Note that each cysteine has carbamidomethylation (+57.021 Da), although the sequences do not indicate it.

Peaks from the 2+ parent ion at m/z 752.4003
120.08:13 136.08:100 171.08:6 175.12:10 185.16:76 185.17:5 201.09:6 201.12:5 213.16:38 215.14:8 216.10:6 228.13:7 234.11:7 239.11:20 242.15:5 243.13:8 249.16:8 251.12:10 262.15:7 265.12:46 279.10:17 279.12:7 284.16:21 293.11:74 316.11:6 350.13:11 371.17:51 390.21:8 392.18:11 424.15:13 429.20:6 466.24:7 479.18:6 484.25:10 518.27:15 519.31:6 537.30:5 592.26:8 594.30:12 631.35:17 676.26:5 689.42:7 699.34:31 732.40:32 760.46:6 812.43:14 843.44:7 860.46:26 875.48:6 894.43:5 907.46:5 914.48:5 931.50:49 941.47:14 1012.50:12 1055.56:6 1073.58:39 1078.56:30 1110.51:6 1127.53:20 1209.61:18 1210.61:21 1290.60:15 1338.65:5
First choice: STLEPTDAGILGTTK [0.85]
Modifications: none; Theoretical neutral mass: 1502.7828 Da; Matched intensity: 9%; Bonds covered: 5 of 14; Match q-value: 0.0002; Protein match: Melanoma-associated antigen D2 (MAGED2, Q9UNF1); Taxon: Homo sapiens; Measured neutral mass: 1502.786 Da; Peptide ends: one end was not made by the enzyme
Fragment matches:
120.08 13 unassigned
136.08 100 unassigned
171.08 6 b2-H2O
175.12 10 unassigned
185.16 76 unassigned
185.17 5 unassigned
201.09 6 unassigned
201.12 5 unassigned
213.16 38 unassigned
215.14 8 unassigned
216.10 6 unassigned
228.13 7 unassigned
234.11 7 unassigned
239.11 20 unassigned
242.15 5 unassigned
243.13 8 unassigned
249.16 8 unassigned
251.12 10 unassigned
262.15 7 unassigned
265.12 46 unassigned
279.10 17 unassigned
279.12 7 unassigned
284.16 21 b3-H2O
293.11 74 unassigned
316.11 6 unassigned
350.13 11 unassigned
371.17 51 unassigned
390.21 8 unassigned
392.18 11 unassigned
424.15 13 unassigned
429.20 6 unassigned
466.24 7 unassigned
479.18 6 unassigned
484.25 10 unassigned
518.27 15 unassigned
519.31 6 y5
537.30 5 y11^2+
592.26 8 unassigned
594.30 12 unassigned
631.35 17 unassigned
676.26 5 unassigned
689.42 7 y7
699.34 31 unassigned
732.40 32 unassigned
760.46 6 y8
812.43 14 unassigned
843.44 7 unassigned
860.46 26 unassigned
875.48 6 y9
894.43 5 unassigned
907.46 5 unassigned
914.48 5 unassigned
931.50 49 unassigned
941.47 14 unassigned
1012.50 12 unassigned
1055.56 6 unassigned
1073.58 39 y11
1078.56 30 unassigned
1110.51 6 unassigned
1127.53 20 unassigned
1209.61 18 unassigned
1210.61 21 unassigned
1290.60 15 unassigned
1338.65 5 unassigned

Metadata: The biological source of the sample is Homo sapiens. The sample: strain: SMS-CTR; material: rhabdomyosarcoma cell line; genotype: HRAS Q61K mutant; extract: multiplexed kinase inhibitor bead enrichment. Proteins were proteolysed with trypsin. Precursors were fragmented using HCD; instrument: Q Exactive HF.